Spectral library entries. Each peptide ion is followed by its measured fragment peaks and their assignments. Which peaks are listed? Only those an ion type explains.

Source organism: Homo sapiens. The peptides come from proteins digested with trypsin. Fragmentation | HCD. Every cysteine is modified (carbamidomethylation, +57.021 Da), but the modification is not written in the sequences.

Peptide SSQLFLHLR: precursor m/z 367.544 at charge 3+
110.071  13% [immonium H]
120.081  100% [immonium F]
147.076  38% [a2]
175.071  10% [b2]
175.119  29% [y1]
216.098  10% [internal-SQ]
261.159  6% [y4-NH3^2+]
288.202  33% [y2]
343.212  13% [y5^2+]
425.260  57% [y3]
455.269  30% [y7-NH3^2+]
538.345  61% [y4]
685.414  68% [y5]
798.501  27% [y6]
Confidence: confident, 99%

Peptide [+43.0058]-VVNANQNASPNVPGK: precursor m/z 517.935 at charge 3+
115.087  70% [a1]
129.102  27% [y1-H2O]
130.086  13% [y1-NH3]
143.082  61% [b1]
147.113  28% [y1]
204.133  9% [y2]
212.103  10% [internal-PN]
214.118  9% [internal-VN]
242.149  14% [b2]
301.187  100% [y3]
306.181  12% [y6^2+]
611.351  49% [y6]
698.382  24% [y7]
769.419  10% [y8]
883.459  9% [y9]
Confidence: confident, 99%

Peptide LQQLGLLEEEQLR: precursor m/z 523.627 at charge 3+
175.120  36% [y1]
215.140  21% [internal-LE-CO]
242.151  23% [b2]
243.136  21% [internal-LE]
257.126  8% [internal-QQ]
284.198  17% [internal-LGL]
288.205  27% [y2]
299.174  6% [internal-QLG]
353.185  6% [b3-NH3]
370.212  16% [b3]
399.235  7% [y3-NH3]
412.258  8% [internal-QLGL]
416.264  36% [y3]
427.234  7% [internal-QQLG]
540.315  34% [b5]
545.307  55% [y4]
636.377  8% [b6-NH3]
653.399  32% [b6]
656.337  10% [y5-H2O]
674.352  100% [y5]
785.384  38% [y6-H2O]
803.390  94% [y6]
916.482  24% [y7]
Confidence: confident, 99%